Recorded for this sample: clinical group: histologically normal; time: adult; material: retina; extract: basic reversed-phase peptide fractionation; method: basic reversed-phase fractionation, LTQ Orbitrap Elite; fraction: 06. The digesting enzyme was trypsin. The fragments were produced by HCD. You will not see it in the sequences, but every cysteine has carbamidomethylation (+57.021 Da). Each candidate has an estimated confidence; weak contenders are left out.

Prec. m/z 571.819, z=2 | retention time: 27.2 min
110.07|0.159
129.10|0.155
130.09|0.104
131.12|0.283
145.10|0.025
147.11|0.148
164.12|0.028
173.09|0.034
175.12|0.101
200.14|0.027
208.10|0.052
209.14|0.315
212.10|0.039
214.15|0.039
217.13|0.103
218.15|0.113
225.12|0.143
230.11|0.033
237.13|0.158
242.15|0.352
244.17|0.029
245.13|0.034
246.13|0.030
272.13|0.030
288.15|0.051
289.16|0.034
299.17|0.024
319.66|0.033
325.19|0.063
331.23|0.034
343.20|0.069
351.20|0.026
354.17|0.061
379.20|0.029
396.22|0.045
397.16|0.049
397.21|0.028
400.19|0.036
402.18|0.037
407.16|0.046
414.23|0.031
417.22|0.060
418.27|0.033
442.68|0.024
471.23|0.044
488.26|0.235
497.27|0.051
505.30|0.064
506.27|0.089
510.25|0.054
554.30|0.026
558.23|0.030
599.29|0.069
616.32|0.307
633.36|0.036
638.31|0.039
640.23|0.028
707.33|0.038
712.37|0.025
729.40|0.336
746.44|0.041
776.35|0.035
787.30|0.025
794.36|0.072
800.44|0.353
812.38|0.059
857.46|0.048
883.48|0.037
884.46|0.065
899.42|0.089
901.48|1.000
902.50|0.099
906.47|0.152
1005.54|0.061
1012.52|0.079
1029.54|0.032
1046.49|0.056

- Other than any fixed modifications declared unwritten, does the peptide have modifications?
  No reportable modification.

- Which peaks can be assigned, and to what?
  y8	901.48
y7	800.44
b2	242.15
y6	729.40
y5	616.32
y4	488.26
b2-17	225.12
y1	175.12
y9-18^2	506.27
y9-17	1012.52
b3	343.20
y5-17	599.29
y8-17	884.46
b3-18	325.19
y3	417.22
b4-18	396.22
y4-17	471.23
a2	214.15
internal QT-18	212.10
y8-18	883.48
y3-17	400.19
internal TA	173.09
y2	289.16
internal QT	230.11
y9	1029.54
b4	414.23
y2-17	272.13
b4-17	397.21
y6-17	712.37
internal TA-28	145.10

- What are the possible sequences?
  * LQTALQAQNR [0.99]

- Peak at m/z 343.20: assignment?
  At m/z 343.20: b3, corresponding to the first 3 residues (LQT), charge 1+.

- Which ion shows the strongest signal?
  m/z 901.48 corresponds to y8, i.e. the last 8 residues (TALQAQNR), charge 1+.

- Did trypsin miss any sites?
  No missed cleavages.